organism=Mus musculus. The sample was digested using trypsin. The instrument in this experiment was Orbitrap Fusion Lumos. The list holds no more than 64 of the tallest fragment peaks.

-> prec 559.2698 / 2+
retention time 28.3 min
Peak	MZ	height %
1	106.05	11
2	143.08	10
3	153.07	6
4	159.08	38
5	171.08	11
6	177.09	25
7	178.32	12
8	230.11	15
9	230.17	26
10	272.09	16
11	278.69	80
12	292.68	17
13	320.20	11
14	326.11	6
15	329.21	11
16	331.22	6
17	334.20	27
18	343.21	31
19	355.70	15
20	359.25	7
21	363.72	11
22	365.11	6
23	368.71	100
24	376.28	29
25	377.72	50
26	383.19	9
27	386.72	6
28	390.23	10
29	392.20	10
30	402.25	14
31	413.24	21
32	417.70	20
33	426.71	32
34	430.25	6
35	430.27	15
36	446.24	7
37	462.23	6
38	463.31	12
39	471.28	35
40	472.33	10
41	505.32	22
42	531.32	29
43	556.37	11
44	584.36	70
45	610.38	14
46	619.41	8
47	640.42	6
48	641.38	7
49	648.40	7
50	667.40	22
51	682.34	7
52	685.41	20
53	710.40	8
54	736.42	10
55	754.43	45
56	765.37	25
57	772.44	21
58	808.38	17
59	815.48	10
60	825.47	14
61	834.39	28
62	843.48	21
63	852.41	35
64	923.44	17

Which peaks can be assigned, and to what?
106.05,y1
159.08,y2-H2O
177.09,y2
230.11,y3-H2O
230.17,tag ion
331.22,b1
402.25,b2
471.28,b3-H3PO4
584.36,b4-H3PO4
682.34,b4
685.41,b5-H3PO4
765.37,b5-H2O
772.44,b6-H3PO4
843.48,b7-H3PO4
852.41,b6-H2O
923.44,b7-H2O

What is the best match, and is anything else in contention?
(+229.16)-TAS(+79.97)LTSAAS - 0.99

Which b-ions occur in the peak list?
b1, b2 and b4.